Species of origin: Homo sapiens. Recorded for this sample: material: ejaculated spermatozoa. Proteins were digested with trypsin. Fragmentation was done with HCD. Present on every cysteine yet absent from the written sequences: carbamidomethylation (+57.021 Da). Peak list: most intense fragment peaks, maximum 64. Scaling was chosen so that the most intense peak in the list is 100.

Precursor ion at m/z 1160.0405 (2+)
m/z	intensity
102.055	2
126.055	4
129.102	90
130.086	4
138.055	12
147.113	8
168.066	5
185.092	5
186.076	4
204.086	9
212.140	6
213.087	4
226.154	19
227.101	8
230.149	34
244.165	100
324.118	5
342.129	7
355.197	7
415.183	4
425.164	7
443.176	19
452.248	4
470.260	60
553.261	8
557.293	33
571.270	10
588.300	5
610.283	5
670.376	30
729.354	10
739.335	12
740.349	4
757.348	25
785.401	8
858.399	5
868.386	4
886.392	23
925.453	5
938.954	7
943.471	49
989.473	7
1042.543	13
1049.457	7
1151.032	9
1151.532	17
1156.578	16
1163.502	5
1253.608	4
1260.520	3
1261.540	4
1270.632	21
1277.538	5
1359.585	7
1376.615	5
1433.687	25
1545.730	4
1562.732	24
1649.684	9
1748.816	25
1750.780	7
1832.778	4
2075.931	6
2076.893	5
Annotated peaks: 102.055 = E immonium; 129.102 = y1-H2O; 130.086 = y1-NH3; 147.113 = y1; 185.092 = a2; 212.140 = int(TK-H2O); 213.087 = b2; 226.154 = y2-H2O; 227.101 = int(PE); 230.149 = int(TK); 244.165 = y2; 324.118 = b3-H2O; 342.129 = b3; 355.197 = y3-H2O; 415.183 = a4; 425.164 = b4-H2O; 443.176 = b4; 452.248 = y4-H2O; 470.260 = y4; 553.261 = b5-H2O; 557.293 = y5; 571.270 = b5; 670.376 = y6; 729.354 = a6; 739.335 = b6-H2O; 757.348 = b6; 785.401 = y7; 858.399 = a7; 868.386 = b7-H2O; 886.392 = b7; 925.453 = y9-H2O; 938.954 = y16++; 943.471 = y9; 989.473 = y17++; 1042.543 = y10; 1049.457 = b8; 1151.032 = parent-H2O++; 1151.532 = parent-NH3++; 1156.578 = y11; 1163.502 = b9; 1253.608 = y12-NH3; 1260.520 = b10-NH3; 1270.632 = y12; 1277.538 = b10; 1359.585 = b11-NH3; 1376.615 = b11; 1433.687 = y13; 1562.732 = y14; 1649.684 = b14; 1748.816 = y15; 1832.778 = b16-NH3; 2075.931 = b18
Likeliest peptide: [Gln->pyro-Glu]-QTETKWEYNNVGTDLSPEPK
Confidence in the match: firm, 99%
Modified residues: cyclisation to pyroglutamate on the N-terminus
Chemical formula: C102H151N25O37
Calculated mass: 2318.0703 Da
Matched intensity: 93%
Order not shown by the fragments: Q1-T2, G12-T13, P17-E18